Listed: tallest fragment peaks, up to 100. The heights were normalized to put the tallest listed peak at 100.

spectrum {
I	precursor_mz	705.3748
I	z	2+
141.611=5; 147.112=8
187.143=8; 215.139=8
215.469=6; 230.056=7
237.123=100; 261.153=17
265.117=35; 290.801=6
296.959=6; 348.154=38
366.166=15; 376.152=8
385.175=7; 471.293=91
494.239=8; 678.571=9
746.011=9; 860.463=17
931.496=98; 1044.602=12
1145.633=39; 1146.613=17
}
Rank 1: TYTIANQFPLNK
Estimated probability: 0.99
Modifications: none
Elemental formula: C65H100N16O19
Calculated mass: 1408.7351 Da
Precursor mass error: -0.0 ppm
Intensity explained: 85%
Bonds covered: 7 of 11
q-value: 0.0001
Observed mass: 1408.735 Da
Residues whose order the peaks leave open: T1-Y2, N6-F8, P9-L10
Annotation: 147.112 -> y1, 261.153 -> y2, 471.293 -> y4, 860.463 -> y7, 931.496 -> y8, 1044.602 -> y9, 1145.633 -> y10, 265.117 -> b2, 366.166 -> b3, 348.154 -> b3-H2O, 237.123 -> a2, 187.143 -> TI-CO internal, 215.139 -> TI internal

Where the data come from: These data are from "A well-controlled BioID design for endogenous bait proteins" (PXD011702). The sample originates from Homo sapiens. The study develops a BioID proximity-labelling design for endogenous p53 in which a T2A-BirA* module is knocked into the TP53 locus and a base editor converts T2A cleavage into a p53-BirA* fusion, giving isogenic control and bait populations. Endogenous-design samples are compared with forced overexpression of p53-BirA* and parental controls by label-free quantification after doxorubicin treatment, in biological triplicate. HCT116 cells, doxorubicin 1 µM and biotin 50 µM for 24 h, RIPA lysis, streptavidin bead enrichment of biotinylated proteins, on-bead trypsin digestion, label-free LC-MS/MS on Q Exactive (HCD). Recorded for this sample: strain: HCT116; material: cells; treatment: doxorubicin and biotin; dose: doxorubicin 1 µM; biotin 50 µM; time: 24 h; medium: McCoy's 5A with dialyzed FBS; extract: streptavidin enrichment of biotinylated proteins. Protein cleavage by trypsin. The experiment used Q Exactive as its mass spectrometer. Fragments with a clear isotope pattern were recalculated as singly charged ions.